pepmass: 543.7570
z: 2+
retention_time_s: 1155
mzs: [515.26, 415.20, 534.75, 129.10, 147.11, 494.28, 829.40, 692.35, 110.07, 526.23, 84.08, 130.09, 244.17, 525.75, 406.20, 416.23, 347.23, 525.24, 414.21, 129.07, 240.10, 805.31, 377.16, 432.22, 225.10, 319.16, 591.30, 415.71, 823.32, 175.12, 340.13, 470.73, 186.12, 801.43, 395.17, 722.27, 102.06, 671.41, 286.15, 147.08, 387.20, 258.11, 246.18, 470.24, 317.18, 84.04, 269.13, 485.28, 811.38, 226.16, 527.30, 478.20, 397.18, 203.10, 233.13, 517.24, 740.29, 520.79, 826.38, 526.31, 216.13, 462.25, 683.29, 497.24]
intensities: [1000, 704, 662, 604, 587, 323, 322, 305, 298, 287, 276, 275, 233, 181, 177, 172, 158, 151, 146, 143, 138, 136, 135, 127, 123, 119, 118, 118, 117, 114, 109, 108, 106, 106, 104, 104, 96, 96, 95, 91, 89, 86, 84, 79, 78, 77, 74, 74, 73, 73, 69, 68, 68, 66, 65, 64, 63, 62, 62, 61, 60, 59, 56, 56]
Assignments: 147.11 y1 +K; 246.18 y2 +V; 347.23 y3 +T; 462.25 y4 +D; 591.30 y5 +E; 692.35 y6 +T; 829.40 y7 +H; 258.11 b2 +EQ; 395.17 b3 +H; 740.29 b6 +TED; 129.10 y1-H2O; 130.09 y1-NH3; 406.20 y7-H2O++; 470.24 y8-H2O++; 470.73 y8-NH3++; 240.10 b2-H2O; 377.16 b3-H2O; 478.20 b4-H2O; 722.27 b6-H2O; 823.32 b7-H2O; 102.06 a1; 534.75 precursor-H2O++; 84.04 E-H2O immonium; 84.08 K-NH3 immonium; 110.07 H immonium
Assignment: EQHTEDTVK, 0.99
Mass error: +0.5 ppm
Bond coverage: 7 of 8
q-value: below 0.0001
Species: Homo sapiens
Neutral mass: 1085.499 Da

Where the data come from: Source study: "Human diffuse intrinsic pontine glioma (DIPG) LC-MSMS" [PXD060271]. Species: Homo sapiens. The protein sample was treated with trypsin for digestion. Instrument and fragmentation method: Q Exactive HF, HCD.